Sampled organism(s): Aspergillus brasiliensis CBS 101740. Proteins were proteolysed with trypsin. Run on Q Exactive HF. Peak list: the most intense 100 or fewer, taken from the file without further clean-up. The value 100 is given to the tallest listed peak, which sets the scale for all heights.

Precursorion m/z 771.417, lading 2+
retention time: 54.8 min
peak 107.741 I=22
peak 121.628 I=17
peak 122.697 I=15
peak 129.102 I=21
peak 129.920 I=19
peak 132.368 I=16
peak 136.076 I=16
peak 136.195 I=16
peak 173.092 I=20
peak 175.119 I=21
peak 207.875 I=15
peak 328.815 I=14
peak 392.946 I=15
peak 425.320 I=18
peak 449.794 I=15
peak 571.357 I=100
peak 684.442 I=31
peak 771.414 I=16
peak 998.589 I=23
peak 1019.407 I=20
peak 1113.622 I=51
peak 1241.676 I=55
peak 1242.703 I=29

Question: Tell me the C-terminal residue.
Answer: Residue: arginine (R).

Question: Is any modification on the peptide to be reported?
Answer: Nope.

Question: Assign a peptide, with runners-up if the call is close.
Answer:
1. TAQGADSNILPSVIR (confidence 99%)

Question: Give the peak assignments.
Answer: 571.357 = y_5; 1241.676 = y_12; 1113.622 = y_10; 684.442 = y_6; 998.589 = y_9; 175.119 = y_1; 173.092 = b_2; 771.414 = prec++

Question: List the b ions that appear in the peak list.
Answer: b2.

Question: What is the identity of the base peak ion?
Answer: m/z 571.357 corresponds to y_5, i.e. the last 5 residues (PSVIR), charge 1+.

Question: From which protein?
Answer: aspartyl aminopeptidase (ASPBRDRAFT_116002, A0A1L9UVG8), residues 317 to 331.

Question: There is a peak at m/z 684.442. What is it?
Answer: m/z 684.442, ion y_6, the last 6 residues (LPSVIR), charge 1+.